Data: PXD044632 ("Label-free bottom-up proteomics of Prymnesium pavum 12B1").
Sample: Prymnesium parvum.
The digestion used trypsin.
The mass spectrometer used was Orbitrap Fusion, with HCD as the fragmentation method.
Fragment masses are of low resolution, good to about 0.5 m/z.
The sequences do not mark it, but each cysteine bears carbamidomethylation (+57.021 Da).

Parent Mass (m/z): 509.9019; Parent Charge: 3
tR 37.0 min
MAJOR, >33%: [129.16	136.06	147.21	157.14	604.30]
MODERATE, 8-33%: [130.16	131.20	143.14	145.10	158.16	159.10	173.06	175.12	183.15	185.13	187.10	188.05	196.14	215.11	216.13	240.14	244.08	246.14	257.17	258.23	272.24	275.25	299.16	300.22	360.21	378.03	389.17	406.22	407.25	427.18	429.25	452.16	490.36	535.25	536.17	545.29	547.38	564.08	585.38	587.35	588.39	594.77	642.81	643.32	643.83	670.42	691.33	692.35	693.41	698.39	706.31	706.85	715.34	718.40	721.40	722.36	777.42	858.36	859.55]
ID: VGSPSNQHWEMQK (prob. 0.99)
Modified residues: none; Calculated monoisotopic mass: 1526.6936 Da; Precursor mass error: -6.4 ppm; Cleavages seen: 8 of 12; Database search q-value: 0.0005; Neutral mass: 1526.684 Da; Stretches of unproven order: V1-G2, P4-Q7
Ion assignments:
| m/z | ion |
|---|---|
| 157.14 | b2 |
| 129.16 | a2 or y1-H2O |
| 147.21 | y1 |
| 244.08 | b3 |
| 406.22 | y3 |
| 159.10 | imm(W) |
| 721.40 | y5 |
| 275.25 | y2 |
| 535.25 | y4 |
| 691.33 | b12²⁺ |
| 670.42 | b7 |
| 858.36 | y6 |
| 642.81 | y10²⁺ |
| 257.17 | y2-H2O |